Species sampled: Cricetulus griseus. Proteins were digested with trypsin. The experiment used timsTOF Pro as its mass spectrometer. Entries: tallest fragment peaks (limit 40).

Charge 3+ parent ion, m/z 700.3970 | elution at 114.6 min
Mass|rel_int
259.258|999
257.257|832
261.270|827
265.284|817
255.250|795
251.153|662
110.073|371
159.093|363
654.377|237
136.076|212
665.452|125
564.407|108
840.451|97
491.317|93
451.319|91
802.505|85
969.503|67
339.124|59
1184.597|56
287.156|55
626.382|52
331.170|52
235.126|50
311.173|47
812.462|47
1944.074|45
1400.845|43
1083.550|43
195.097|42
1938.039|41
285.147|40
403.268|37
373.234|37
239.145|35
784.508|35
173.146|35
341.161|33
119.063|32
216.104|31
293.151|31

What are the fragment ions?
110.073 Imm-H; 159.093 Imm-W; 654.377 b3; 136.076 Imm-Y; 665.452 y3; 564.407 y2; 840.451 b4; 491.317 b2; 451.319 y1; 802.505 y4; 969.503 b5; 1184.597 b7; 626.382 a3; 812.462 a4; 1083.550 b6; 784.508 y4-H2O

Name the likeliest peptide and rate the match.
1. [+304.2071]-SVYWENTLHTLK[+304.2071] (almost certain, 99%)

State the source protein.
Nuclear pore complex protein (Nup107, G3GY25), residues 300 to 311.

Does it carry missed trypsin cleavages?
Missed sites: 0.

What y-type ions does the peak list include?
y1, y2, y3 and y4.